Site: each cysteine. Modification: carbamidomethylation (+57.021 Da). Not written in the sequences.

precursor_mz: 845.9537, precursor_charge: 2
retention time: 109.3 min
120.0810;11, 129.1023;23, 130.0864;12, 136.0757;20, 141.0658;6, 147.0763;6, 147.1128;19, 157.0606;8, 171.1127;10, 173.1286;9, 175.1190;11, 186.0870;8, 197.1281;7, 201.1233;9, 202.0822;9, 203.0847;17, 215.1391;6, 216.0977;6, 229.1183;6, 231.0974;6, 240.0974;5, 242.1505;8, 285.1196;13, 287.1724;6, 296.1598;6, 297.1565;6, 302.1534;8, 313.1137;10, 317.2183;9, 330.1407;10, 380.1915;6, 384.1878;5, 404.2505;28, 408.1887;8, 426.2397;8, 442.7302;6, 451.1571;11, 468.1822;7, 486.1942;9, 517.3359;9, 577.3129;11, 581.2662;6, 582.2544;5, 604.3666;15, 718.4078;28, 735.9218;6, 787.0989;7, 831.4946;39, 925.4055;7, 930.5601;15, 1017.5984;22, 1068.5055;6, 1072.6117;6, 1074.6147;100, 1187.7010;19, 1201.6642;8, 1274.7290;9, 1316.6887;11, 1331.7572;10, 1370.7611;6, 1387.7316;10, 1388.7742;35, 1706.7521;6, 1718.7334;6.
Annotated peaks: 147.1128 y1, 317.2183 y3, 404.2505 y4, 517.3359 y5, 604.3666 y6, 718.4078 y7, 831.4946 y8, 930.5601 y9, 1017.5984 y10, 1074.6147 y11, 1187.7010 y12, 1274.7290 y13, 1331.7572 y14, 1388.7742 y15, 129.1023 y1-H2O, 130.0864 y1-NH3, 1370.7611 y15-H2O, 157.0606 b2-H2O, 285.1196 b3-H2O, 486.1942 b6-H2O, 147.0763 a2, 171.1127 LG internal, 173.1286 SL-CO internal, 186.0870 QG internal, 201.1233 SL internal, 202.0822 NS internal, 216.0977 SQ internal, 330.1407 SQGG internal
Candidate sequences:
1. SSQGGSLGSVINSISGIK (almost certain)
Mods: none | Matched intensity: 64% | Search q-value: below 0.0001 | Neutral mass: 1689.893 Da

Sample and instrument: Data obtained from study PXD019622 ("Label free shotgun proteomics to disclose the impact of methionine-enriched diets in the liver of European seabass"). Sample source (organism): Dicentrarchus labrax. Recorded for this sample: material: liver; time: 85 days of feeding. The protease here was trypsin. Data were collected on Q Exactive.